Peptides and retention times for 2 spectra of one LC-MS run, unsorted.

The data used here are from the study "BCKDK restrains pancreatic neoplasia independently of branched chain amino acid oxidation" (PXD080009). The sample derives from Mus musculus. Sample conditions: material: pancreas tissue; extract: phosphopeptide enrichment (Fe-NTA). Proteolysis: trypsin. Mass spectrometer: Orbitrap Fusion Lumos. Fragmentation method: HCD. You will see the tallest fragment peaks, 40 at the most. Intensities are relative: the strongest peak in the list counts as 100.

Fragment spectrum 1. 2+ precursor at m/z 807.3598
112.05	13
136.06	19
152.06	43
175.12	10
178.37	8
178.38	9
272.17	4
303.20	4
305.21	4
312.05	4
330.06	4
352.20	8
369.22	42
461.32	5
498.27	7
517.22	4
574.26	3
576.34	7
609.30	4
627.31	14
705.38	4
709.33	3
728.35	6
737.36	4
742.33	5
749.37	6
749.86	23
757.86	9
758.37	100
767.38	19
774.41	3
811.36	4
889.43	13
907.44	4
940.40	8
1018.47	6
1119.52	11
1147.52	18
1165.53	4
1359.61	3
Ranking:
- [TMTpro]-RDES[Phospho]DEEPPR (very high, 99%)
Fragment assignments:
ion	m/z
y1	175.12
y2	272.17
whole tag	305.21
y3-NH3	352.20
y3	369.22
b1	461.32
y4	498.27
b7-H3PO4(2+)	574.26
b2	576.34
y5-H2O	609.30
y5	627.31
b3	705.38
y6	742.33
precursor-H3PO4(2+)	758.37
b4-H3PO4	774.41
y7-H3PO4	811.36
b5-H3PO4	889.43
y8-H3PO4	940.40
b6-H3PO4	1018.47
b7-H3PO4	1147.52
RT: 30.2 min

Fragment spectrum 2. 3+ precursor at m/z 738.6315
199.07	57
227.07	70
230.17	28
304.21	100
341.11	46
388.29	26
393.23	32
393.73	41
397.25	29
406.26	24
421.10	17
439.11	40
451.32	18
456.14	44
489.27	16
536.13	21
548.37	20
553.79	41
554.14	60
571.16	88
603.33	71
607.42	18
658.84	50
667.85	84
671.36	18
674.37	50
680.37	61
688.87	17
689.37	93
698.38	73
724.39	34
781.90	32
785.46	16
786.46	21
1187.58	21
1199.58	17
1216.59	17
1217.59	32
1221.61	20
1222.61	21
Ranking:
- [Acetyl]-S[Phospho]DNDDIEVES[Phospho]DADK[TMTpro]R (very high, 99%)
Fragment assignments:
ion	m/z
b2-H3PO4	227.07
y2(2+)	304.21
b3-H3PO4	341.11
y4(2+)	397.25
b4-H3PO4	456.14
y6-H3PO4(2+)	489.27
y7-H3PO4(2+)	553.79
b5-H3PO4	571.16
y8-H3PO4(2+)	603.33
y2	607.42
y9-H3PO4(2+)	667.85
y10-H3PO4(2+)	724.39
y11-H3PO4(2+)	781.90
RT: 68.9 min